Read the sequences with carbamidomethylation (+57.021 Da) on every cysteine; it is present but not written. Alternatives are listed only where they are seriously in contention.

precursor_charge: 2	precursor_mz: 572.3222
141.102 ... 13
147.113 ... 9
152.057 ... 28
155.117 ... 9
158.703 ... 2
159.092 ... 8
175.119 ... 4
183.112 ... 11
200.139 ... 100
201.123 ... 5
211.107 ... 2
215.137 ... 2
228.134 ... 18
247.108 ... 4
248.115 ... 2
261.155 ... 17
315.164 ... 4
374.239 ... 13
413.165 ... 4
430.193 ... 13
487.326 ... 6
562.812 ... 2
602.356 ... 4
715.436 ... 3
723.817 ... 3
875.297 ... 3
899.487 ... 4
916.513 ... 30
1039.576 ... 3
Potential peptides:
  NINSIDILNK 0.99
Elemental formula: C49H86N14O17 | Theoretical neutral mass: 1142.6295 Da | Precursor error: +0.3 ppm | Explained intensity: 73% | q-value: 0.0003 | Organism: Caenorhabditis elegans | Observed mass: 1142.630 Da | Stretches of unproven order: N1-I2, N3-S4
Fragment ions: 147.11: y1, 261.16: y2, 374.24: y3, 487.33: y4, 602.36: y5, 715.44: y6, 916.51: y8, 228.13: b2, 899.49: y8-NH3, 211.11: b2-NH3, 200.14: a2, 183.11: int(SI-H2O), 201.12: int(SI), 315.16: int(INS), 430.19: int(NSID)

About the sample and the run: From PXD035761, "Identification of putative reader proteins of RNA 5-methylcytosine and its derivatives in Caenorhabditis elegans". This sample is of Caenorhabditis elegans origin. Experimental condition: material: whole worm lysate, RNA bait pulldown; time: gravid adult; medium: NGM plates with E. coli HB101. Digestion enzyme: trypsin. Acquisition was done on Q Exactive. Charge deconvolution was applied to those fragments whose charge was readable.